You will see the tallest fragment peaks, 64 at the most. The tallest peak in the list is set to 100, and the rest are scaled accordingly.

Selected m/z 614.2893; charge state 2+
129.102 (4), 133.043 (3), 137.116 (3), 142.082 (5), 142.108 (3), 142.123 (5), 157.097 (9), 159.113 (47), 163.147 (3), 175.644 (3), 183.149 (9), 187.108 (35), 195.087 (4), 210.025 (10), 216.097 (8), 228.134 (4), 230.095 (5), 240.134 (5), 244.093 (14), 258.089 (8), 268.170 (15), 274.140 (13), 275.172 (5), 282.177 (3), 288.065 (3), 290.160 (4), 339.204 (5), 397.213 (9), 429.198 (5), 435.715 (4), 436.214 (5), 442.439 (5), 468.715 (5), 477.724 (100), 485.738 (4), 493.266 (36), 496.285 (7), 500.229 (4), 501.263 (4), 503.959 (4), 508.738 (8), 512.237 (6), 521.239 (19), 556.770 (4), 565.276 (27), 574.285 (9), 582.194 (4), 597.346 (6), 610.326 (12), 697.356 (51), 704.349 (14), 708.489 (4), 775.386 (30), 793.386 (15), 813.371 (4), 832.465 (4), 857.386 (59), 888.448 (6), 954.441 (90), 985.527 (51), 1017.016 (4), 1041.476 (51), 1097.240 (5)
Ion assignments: 477.724 y8^2+, 954.441 y8, 857.386 y7, 1041.476 y9, 697.356 y6, 159.113 a2, 187.108 b2, 521.239 y9^2+, 268.170 y2, 274.140 b3, 610.326 y5, 397.213 y3, 258.089 internal-PC[Carbamidomethyl], 496.285 y4, 512.237 y9-H2O^2+, 468.715 y8-H2O^2+, 429.198 y7^2+, 230.095 internal-PC[Carbamidomethyl]-CO, 133.043 imm. C(cam)
Interpretation: SVSPC[Carbamidomethyl]SNVESR[Label:13C(6)], high
Modified residues: carbamidomethylation on C5 and a heavy SILAC label on R11
Formula: C41[13C]6H80N16O20S
Calculated mass: 1226.5657 Da
Matched intensity: 59%
Cleavages seen: 8 of 10
Organism: Homo sapiens
Order not fixed by the main ion series: S1-V2, S10-R11

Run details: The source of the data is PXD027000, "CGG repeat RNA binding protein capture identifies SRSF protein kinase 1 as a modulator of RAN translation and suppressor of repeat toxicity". Source organism: Homo sapiens. Experimental condition: strain: HEK293T; material: cells; extract: FLAG pull-down of PP7-tagged RNA. Proteins were cut into peptides with trypsin. For these measurements the instrument was Orbitrap Fusion and fragmentation was done by HCD.